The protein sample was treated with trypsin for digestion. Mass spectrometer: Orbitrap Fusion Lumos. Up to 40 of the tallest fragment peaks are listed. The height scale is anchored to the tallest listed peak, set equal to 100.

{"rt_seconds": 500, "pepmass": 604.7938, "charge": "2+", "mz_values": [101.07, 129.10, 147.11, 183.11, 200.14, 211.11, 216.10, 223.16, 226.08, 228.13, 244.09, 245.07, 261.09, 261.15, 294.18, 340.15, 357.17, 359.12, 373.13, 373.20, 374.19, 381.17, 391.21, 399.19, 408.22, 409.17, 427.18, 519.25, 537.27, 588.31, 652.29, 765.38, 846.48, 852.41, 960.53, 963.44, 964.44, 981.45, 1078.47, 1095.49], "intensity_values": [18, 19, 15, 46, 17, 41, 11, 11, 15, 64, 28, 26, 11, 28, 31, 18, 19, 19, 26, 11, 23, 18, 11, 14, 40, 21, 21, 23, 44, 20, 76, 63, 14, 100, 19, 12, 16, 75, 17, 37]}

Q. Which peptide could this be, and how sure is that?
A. LNESLDENFK, 0.99

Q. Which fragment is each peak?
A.
852.41  y7
652.29  y5
981.45  y8
228.13  b2
765.38  y6
537.27  y4
211.11  b2-17
408.22  y3
1095.49  y9
294.18  y2
244.09  int. NE
245.07  int. DE
519.25  y4-18
427.18  b4-17
129.10  y1-18
357.17  b3
359.12  int. DEN
340.15  b3-17
1078.47  y9-17
200.14  a2
226.08  int. NE-18
147.11  y1
963.44  y8-18
216.10  int. NE-28

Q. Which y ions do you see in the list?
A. y1, y2, y3, y4, y5, y6, y7, y8 and y9.

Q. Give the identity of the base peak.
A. You are looking at y7 at m/z 852.41, which corresponds to the last 7 residues (SLDENFK), charge 1+.